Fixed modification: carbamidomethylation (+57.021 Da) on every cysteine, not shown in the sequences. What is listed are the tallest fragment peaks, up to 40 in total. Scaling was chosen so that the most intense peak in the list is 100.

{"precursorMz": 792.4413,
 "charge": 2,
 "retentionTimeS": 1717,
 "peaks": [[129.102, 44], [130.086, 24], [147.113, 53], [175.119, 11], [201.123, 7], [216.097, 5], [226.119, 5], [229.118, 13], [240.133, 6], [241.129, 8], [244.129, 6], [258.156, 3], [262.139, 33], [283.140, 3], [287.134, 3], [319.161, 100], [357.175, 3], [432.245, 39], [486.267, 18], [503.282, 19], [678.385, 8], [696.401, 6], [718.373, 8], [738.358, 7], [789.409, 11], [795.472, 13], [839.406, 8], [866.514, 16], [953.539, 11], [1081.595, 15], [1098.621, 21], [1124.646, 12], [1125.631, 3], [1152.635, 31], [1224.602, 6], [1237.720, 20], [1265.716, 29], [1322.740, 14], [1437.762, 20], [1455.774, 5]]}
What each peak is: 147.113 -> y1, 262.139 -> y2, 319.161 -> y3, 432.245 -> y4, 503.282 -> y5, 718.373 -> y7, 789.409 -> y8, 1098.621 -> y11, 678.385 -> y13^2, 229.118 -> b2, 486.267 -> b4, 696.401 -> b6, 795.472 -> b7, 866.514 -> b8, 953.539 -> b9, 1081.595 -> b10, 1152.635 -> b11, 1265.716 -> b12, 1322.740 -> b13, 1437.762 -> b14, 129.102 -> y1-H2O, 130.086 -> y1-NH3, 244.129 -> y2-H2O, 201.123 -> a2, 1124.646 -> a11, 1237.720 -> a12, 216.097 -> internal SQ, 258.156 -> internal TR, 287.134 -> internal ASQ, 357.175 -> internal AIGD
Putative peptide: VETRPIVASQAIGDK (0.99)
Monoisotopic mass: 1582.8679 Da | Bonds covered: 11 of 14 | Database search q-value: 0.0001 | Source protein: Multidrug efflux pump subunit AcrA (acrA, P0AE07) | Protein's organism: Escherichia coli | Measured neutral mass: 1582.868 Da

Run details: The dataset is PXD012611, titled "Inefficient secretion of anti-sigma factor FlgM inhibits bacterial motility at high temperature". The sample was taken from Escherichia coli. Proteins were subjected to digestion with trypsin. Tandem mass spectra were obtained on Q Exactive.